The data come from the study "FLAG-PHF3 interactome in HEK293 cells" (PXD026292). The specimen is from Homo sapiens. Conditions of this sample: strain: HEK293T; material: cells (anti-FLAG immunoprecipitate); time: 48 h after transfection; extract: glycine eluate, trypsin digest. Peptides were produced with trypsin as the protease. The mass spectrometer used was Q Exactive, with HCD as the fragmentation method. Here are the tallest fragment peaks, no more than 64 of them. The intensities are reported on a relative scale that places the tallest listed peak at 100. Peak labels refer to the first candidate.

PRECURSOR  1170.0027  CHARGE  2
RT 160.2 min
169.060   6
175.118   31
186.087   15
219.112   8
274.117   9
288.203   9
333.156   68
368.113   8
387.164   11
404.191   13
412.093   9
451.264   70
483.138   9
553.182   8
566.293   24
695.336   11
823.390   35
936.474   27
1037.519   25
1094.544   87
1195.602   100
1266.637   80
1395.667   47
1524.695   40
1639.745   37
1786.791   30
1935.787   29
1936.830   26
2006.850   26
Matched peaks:
1195.602	y10
1094.544	y9
1266.637	y11
451.264	y3
333.156	b3
1395.667	y12
1524.695	y13
1639.745	y14
823.390	y6
175.118	y1
1786.791	y15
1935.787	y16
936.474	y7
2006.850	y17
1037.519	y8
566.293	y4
186.087	b2
404.191	b4
695.336	y5
387.164	b4-17
483.138	internal AC(mmts)FD
288.203	y2
219.112	internal AF
553.182	b5
169.060	b2-17
Plausible peptides:
- NAFAC(mmts)FDEEATGTIQEDYLR (prob. 99%)
Elemental formula: C100H147N25O36S2; Matched intensity: 94%; Backbone bonds with an ion: 18 of 19; Observed mass: 2337.991 Da; Order taken from the database: N1-A2